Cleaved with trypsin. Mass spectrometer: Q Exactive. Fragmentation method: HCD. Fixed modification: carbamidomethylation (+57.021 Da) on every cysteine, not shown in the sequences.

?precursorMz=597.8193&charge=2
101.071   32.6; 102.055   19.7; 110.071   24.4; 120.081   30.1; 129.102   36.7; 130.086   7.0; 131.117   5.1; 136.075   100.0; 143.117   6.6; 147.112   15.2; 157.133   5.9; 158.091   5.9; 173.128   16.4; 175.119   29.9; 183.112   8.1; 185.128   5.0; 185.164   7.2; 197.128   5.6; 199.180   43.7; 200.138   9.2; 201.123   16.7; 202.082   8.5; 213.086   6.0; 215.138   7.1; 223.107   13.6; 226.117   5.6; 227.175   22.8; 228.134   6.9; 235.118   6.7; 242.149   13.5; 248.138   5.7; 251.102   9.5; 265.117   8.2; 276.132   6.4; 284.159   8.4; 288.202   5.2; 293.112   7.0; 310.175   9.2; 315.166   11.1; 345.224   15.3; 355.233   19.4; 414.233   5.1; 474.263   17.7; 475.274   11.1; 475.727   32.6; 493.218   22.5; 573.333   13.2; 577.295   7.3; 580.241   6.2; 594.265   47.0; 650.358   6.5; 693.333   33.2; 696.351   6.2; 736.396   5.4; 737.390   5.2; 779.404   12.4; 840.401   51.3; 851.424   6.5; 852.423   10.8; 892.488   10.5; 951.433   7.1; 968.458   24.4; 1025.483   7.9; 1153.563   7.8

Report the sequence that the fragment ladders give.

Converting the precursor at m/z 597.8193 (2+) to neutral mass gives 1193.624 Da.

From the C-terminus, the y series, with water plus one proton (19.018) as its origin:
y1 175.119: +156.101 = R
y 493.218: +318.099 = an open gap
y 594.265: +101.047 = T
y 693.333: +99.068 = V
y 840.401: +147.068 = F
y 968.458: +128.057 = Q
Remainder from the last y ion to MH+: 226.17 = possibly L/I + L/I

Start at 1.007 (a proton) and follow the b series from the N-terminus:
b2 227.175: +226.168 = possibly L/I + L/I
b3 355.233: +128.058 = Q

Sequence with mass gaps: <gap 226.168>QFVT<gap 318.099>R.

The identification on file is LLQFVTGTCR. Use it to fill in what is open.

LL accounts for the 226.168 gap (calc. 226.168).
GTC(+57.02) accounts for the 318.099 gap (calc. 318.100).
Total: 1193.623 Da calculated, 1193.624 Da from the precursor.

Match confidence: very strong
Ion assignments: {"101.071": "imm. Q", "120.081": "imm. F", "158.091": "y1-NH3", "175.119": "y1", "199.180": "a2", "227.175": "b2", "355.233": "b3", "475.727": "y8-H2O 2+", "493.218": "y4", "594.265": "y5", "693.333": "y6", "840.401": "y7", "951.433": "y8-NH3", "968.458": "y8"}